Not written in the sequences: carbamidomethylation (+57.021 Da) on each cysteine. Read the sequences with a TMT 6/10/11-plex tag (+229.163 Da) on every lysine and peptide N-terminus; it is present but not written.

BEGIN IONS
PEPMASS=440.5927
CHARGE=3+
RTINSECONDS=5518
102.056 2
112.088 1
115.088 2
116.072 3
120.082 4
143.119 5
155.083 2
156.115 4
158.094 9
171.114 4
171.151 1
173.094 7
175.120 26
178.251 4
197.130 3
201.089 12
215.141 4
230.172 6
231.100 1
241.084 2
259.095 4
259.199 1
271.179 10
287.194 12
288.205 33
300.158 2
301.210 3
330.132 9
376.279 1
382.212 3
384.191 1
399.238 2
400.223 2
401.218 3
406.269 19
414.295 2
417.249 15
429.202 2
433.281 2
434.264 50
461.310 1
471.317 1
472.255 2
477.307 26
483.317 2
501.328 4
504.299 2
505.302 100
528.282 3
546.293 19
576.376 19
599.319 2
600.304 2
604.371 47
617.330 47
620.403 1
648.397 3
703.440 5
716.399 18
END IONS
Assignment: GFAVVAEEIR
P(correct): 0.99
Elemental formula: C57[13C]4H99N14[15N]O17; Mass error: +8.7 ppm; Matched intensity: 91%; Neutral mass: 1318.756 Da; Order taken from the database: none
Assigned peaks:
| m/z | ion |
|---|---|
| 505.30 | b3 |
| 434.26 | b2 |
| 617.33 | y5 |
| 604.37 | b4 |
| 288.21 | y2 |
| 175.12 | y1 |
| 477.31 | a3 |
| 546.29 | y4 |
| 406.27 | a2 |
| 576.38 | a4 |
| 716.40 | y6 |
| 417.25 | y3 |
| 201.09 | int. AE |
| 287.19 | b1 |
| 271.18 | y2-NH3 |
| 158.09 | y1-NH3 |
| 330.13 | int. AEE |
| 173.09 | int. AE-CO |
| 230.17 | cleaved tag |
| 703.44 | b5 |
| 143.12 | int. AV-CO |
| 259.10 | int. EE |
| 120.08 | immonium F |
| 171.11 | int. AV |
| 528.28 | y4-H2O |
| 300.16 | int. VAE |
| 102.06 | immonium E |
| 399.24 | y3-H2O |
| 600.30 | y5-NH3 |
| 429.20 | int. VAEE |
| 241.08 | int. EE-H2O |
| 599.32 | y5-H2O |
| 400.22 | y3-NH3 |
| 259.20 | a1 |
| 231.10 | int. EE-CO |
| 112.09 | immonium R-NH3 |

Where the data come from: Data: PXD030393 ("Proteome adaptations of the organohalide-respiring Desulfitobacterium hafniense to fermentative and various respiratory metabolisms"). The sample is from Desulfitobacterium hafniense DCB-2. Recorded for this sample: strain: DCB-2; material: cells; extract: OFF-Gel peptide fraction; fraction: 02. The digest was prepared with trypsin. Precursors were fragmented using HCD; instrument: Orbitrap Fusion Lumos.